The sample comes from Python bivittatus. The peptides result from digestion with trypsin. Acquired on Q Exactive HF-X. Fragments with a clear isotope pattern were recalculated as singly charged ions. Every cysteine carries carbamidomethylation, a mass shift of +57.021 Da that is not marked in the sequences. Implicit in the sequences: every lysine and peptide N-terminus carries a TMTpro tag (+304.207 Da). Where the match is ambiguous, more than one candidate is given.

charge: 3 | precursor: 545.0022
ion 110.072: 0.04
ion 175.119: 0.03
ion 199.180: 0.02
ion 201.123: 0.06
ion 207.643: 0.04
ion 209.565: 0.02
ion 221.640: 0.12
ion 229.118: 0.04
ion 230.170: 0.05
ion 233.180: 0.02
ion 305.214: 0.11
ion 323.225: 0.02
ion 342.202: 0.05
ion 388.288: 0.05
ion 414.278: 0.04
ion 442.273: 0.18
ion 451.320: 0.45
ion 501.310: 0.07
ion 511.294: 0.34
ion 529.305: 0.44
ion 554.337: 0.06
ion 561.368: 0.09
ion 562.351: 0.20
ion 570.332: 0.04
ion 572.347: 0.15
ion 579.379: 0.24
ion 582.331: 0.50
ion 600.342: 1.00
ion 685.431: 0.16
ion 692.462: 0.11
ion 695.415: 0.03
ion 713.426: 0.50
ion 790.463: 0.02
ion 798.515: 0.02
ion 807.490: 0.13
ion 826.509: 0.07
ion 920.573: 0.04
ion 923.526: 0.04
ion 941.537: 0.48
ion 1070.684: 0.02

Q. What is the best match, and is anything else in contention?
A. HSALLDLQK [almost certain, 99%]

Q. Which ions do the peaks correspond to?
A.
Imm-H	110.072
int(LD-CO)	201.123
b1^2+	221.640
int(LD)	229.118
tag ion	305.214
int(LLD)	342.202
a1	414.278
b1	442.273
y1	451.320
a2	501.310
b2-H2O	511.294
b2	529.305
y2-H2O	561.368
y2-NH3	562.351
a3	572.347
y2	579.379
b3-H2O	582.331
b3	600.342
a4	685.431
y3	692.462
b4-H2O	695.415
b4	713.426
y4-NH3	790.463
a5	798.515
y4	807.490
b5	826.509
y5	920.573
b6-H2O	923.526
b6	941.537